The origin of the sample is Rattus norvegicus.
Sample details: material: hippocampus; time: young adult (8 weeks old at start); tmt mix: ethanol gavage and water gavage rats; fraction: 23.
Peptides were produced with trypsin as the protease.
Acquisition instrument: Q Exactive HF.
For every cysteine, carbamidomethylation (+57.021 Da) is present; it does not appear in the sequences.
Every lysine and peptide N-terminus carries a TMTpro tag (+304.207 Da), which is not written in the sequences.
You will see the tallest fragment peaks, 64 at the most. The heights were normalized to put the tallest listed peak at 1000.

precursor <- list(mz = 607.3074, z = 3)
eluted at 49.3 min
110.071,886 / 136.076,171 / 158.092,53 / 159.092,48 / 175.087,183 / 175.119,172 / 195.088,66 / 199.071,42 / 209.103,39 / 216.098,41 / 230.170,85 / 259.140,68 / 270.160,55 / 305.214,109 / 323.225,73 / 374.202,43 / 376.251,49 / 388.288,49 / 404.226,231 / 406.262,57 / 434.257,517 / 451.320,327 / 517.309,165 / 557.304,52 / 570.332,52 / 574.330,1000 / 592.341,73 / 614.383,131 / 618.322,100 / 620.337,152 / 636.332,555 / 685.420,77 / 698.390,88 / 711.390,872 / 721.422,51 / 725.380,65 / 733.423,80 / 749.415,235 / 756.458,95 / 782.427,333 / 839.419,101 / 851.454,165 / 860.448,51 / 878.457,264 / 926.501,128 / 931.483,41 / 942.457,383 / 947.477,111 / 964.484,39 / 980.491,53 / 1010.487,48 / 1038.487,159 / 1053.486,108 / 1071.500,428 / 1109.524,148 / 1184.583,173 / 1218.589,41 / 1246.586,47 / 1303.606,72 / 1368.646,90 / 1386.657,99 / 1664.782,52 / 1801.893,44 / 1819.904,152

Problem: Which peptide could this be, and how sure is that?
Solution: EW[Oxidation]IECAHGIGATR
Confidence in the match: probable
Lower-ranked matches: nothing close

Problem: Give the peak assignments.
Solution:
- 175.119: y1
- 404.226: y4
- 517.309: y5
- 574.330: y6
- 711.390: y7
- 782.427: y8
- 942.457: y9
- 1071.500: y10
- 1184.583: y11
- 1386.657: y12
- 434.257: b1
- 636.332: b2
- 749.415: b3
- 878.457: b4
- 1038.487: b5
- 1109.524: b6
- 1246.586: b7
- 1303.606: b8
- 158.092: y1-NH3
- 259.140: y2-NH3
- 557.304: y6-NH3
- 1053.486: y10-H2O
- 1368.646: y12-H2O
- 618.322: b2-H2O
- 860.448: b4-H2O
- 406.262: a1
- 721.422: a3
- 1010.487: a5
- 1218.589: a7
- 1819.904: precursor
- 195.088: int(HG)
- 209.103: int(AH)
- 110.071: Imm-H
- 159.092: Imm-W
- 305.214: whole tag